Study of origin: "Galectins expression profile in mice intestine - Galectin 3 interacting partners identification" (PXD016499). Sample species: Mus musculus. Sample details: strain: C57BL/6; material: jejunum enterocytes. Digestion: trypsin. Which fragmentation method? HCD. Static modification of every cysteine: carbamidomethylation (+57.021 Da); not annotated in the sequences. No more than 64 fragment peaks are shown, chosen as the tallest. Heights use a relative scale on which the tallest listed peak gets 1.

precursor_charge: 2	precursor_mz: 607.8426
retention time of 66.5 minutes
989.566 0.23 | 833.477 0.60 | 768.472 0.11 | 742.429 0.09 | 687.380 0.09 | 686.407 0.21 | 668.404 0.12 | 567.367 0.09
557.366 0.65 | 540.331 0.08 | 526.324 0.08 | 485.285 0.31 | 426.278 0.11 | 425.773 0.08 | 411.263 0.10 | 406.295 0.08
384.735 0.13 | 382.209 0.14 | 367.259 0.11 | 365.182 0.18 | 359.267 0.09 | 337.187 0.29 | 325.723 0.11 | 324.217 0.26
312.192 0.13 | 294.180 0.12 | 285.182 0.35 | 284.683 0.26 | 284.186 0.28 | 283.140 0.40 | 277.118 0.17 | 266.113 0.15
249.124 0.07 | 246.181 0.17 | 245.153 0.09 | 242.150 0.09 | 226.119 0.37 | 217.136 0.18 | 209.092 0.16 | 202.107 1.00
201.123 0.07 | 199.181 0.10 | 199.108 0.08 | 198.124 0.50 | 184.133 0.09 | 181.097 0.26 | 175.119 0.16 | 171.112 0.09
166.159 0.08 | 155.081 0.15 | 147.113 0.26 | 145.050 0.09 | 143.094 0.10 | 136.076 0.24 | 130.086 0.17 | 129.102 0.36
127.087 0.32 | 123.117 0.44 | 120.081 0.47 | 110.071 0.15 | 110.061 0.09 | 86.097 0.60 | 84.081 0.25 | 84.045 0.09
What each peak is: y1 at 147.113 | y2 at 246.181 | y3 at 359.267 | y5 at 557.366 | y6 at 686.407 | y7 at 833.477 | y9 at 989.566 | b1 at 155.081 | b2 at 226.119 | b3 at 283.140 | b4 at 382.209 | y1-H2O at 129.102 | y1-NH3 at 130.086 | y6-H2O at 668.404 | b2-NH3 at 209.092 | b3-NH3 at 266.113 | b4-NH3 at 365.182 | a1 at 127.087 | a2 at 198.124 | PT-CO internal at 171.112 | PT-H2O internal at 181.097 | PT internal at 199.108 | FE-CO internal at 249.124 | FE internal at 277.118 | PTI-H2O internal at 294.180 | PTI internal at 312.192 | PTIV internal at 411.263 | E-H2O immonium at 84.045 | K-NH3 immonium at 84.081 | L/I immonium at 86.097 | F immonium at 120.081
Putative peptide: [+26.0157]-QAGVFEPTIVK - good
Calculated mass: 1213.6707 Da
Precursor mass error: -0.0 ppm
Matched intensity: 56%
Backbone bonds with an ion: 9 of 10
Protein: T-complex protein 1 subunit alpha (Tcp1, P11983)
Residues: 500-510
Species: Mus musculus
Neutral mass: 1213.671 Da